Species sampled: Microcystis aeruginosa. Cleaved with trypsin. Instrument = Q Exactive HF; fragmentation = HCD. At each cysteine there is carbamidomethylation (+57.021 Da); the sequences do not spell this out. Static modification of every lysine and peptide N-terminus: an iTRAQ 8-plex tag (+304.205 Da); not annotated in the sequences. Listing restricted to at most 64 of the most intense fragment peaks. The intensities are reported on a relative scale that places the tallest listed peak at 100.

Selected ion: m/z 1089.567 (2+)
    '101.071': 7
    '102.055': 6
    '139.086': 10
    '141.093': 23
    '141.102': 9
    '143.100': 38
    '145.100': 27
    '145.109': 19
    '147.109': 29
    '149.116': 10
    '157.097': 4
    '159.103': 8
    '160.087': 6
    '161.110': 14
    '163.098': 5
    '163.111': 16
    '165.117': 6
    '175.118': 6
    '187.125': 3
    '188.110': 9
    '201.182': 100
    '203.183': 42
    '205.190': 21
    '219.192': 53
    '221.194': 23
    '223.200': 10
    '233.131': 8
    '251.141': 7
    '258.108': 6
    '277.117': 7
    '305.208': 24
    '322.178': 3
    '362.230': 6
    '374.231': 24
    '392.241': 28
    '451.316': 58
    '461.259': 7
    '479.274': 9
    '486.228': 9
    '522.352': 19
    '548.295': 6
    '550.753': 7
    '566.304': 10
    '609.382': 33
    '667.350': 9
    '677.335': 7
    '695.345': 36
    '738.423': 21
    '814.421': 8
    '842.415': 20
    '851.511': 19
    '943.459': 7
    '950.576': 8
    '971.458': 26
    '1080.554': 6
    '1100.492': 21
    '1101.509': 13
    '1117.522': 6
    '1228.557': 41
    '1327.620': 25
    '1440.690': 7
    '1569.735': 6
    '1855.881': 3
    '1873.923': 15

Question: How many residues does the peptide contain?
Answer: Residues: 14.

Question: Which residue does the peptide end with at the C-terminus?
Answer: That is lysine (K).

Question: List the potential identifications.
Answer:
- SSSEFEEQVIESAK, confident

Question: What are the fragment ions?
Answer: 101.07 -> immonium Q, 102.06 -> immonium E, 305.21 -> tag ion, 392.24 -> b1, 451.32 -> y1, 461.26 -> b2-H2O, 479.27 -> b2, 522.35 -> y2, 548.30 -> b3-H2O, 566.30 -> b3, 609.38 -> y3, 667.35 -> a4, 677.34 -> b4-H2O, 695.35 -> b4, 738.42 -> y4, 814.42 -> a5, 842.42 -> b5, 851.51 -> y5, 943.46 -> a6, 950.58 -> y6, 971.46 -> b6, 1080.55 -> p-H2O 2+, 1100.49 -> b7, 1228.56 -> b8, 1327.62 -> b9, 1440.69 -> b10, 1569.74 -> b11